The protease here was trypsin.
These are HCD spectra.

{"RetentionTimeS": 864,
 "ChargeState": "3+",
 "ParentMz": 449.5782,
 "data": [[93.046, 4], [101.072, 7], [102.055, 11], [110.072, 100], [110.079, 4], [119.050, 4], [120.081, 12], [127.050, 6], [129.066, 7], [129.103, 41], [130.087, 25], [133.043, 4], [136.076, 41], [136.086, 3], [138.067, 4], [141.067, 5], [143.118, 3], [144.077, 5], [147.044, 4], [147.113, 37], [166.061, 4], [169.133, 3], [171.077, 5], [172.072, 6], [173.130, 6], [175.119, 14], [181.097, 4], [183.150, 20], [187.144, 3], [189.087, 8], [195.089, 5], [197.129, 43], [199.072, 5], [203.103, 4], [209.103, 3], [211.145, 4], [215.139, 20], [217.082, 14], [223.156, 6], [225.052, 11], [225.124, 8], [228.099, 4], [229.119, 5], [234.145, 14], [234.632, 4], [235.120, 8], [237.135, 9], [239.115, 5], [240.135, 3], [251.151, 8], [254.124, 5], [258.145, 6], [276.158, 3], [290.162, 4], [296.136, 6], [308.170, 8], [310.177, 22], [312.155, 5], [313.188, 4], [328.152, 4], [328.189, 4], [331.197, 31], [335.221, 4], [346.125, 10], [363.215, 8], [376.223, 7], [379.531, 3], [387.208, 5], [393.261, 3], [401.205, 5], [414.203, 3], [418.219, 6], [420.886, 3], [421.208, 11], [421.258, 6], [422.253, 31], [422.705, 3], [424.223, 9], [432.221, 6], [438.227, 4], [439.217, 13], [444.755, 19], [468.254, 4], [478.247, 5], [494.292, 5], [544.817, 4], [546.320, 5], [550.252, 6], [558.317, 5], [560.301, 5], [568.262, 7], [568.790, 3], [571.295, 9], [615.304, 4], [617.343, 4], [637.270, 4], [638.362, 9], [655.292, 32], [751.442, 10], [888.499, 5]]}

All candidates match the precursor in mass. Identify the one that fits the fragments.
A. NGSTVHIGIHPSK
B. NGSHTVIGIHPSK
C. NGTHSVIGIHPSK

Candidate A. Count of matched b and y ions: 13 for A, 10 for B and 9 for C.

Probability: 0.99
Marked peaks:
m/z 147.113: y1+
m/z 234.145: y2+
m/z 331.197: y3+
m/z 468.254: y4+
m/z 234.632: y4++
m/z 638.362: y6+
m/z 751.442: y7+
m/z 376.223: y7++
m/z 888.499: y8+
m/z 444.755: y8++
m/z 494.292: y9++
m/z 544.817: y10++
m/z 172.072: b2+
m/z 129.103: y1-H2O+
m/z 130.087: y1-NH3+
m/z 313.188: y3-H2O+
m/z 144.077: a2+
m/z 308.170: internal HIG
m/z 421.258: internal HIGI
m/z 110.072: immonium H